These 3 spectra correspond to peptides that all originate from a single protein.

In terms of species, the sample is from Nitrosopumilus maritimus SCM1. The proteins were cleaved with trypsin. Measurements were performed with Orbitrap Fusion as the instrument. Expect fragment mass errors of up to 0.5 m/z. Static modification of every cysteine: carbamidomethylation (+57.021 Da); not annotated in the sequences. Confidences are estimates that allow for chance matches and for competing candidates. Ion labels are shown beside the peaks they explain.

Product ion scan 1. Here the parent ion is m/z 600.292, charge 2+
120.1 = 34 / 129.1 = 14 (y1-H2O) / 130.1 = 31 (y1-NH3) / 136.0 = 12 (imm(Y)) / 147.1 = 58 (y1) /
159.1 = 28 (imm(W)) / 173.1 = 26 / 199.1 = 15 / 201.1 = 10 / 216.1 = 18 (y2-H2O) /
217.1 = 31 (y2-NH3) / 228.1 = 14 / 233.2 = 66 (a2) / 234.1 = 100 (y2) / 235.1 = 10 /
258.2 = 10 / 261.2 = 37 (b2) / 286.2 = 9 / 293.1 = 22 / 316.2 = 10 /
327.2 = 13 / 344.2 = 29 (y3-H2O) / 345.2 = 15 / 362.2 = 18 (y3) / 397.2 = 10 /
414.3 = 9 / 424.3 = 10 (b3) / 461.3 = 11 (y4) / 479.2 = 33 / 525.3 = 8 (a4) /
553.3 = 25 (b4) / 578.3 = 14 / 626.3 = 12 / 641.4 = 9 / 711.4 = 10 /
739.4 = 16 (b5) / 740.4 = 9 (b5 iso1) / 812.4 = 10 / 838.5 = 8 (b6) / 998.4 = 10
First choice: FIYEWVQSQ, probability 99%

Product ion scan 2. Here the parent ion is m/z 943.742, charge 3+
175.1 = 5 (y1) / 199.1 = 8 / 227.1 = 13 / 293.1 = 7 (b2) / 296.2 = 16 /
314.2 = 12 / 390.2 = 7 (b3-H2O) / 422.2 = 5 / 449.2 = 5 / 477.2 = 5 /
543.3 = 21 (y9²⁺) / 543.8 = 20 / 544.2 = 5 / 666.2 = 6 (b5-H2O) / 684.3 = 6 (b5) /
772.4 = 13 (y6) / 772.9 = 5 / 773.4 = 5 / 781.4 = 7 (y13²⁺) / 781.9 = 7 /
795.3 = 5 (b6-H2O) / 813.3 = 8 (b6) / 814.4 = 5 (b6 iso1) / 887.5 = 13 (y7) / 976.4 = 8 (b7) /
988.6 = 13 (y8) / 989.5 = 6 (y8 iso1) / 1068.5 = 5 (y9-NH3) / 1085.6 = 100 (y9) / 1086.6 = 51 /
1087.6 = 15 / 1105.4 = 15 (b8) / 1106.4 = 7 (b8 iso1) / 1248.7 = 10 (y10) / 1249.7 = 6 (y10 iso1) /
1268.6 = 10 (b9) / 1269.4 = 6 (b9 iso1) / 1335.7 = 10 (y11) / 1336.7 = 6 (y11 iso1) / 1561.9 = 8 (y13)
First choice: EYDFEEYEYPESYPTDNEQILR, probability 99%

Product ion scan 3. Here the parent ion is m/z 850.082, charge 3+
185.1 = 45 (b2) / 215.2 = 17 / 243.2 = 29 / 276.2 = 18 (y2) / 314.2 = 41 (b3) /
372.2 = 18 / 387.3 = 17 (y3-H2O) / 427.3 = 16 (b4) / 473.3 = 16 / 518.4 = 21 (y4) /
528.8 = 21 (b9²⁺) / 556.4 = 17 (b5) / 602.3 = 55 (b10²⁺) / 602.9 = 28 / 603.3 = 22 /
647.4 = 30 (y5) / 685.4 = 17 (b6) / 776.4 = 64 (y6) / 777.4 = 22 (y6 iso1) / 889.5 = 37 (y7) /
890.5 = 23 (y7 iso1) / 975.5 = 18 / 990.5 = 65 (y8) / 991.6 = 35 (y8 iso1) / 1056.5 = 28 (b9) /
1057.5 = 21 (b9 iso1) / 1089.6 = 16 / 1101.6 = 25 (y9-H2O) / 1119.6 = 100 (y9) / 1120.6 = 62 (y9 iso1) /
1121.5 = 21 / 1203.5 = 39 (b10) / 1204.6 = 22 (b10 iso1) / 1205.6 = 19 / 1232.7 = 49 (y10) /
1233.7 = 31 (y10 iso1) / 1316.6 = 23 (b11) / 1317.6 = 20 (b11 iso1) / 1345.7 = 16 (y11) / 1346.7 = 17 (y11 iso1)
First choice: IAELEEENQM(+15.99)LLETIEELEEK, probability 99%

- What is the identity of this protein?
  Uncharacterized protein (Nmar_0377, A9A574).

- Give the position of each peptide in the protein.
  EYDFEEYEYPESYPTDNEQILR (227-248), IAELEEENQMLLETIEELEEK (253-273), FIYEWVQSQ (287-295).

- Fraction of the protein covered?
  In residues: 52 of 295, or 18%.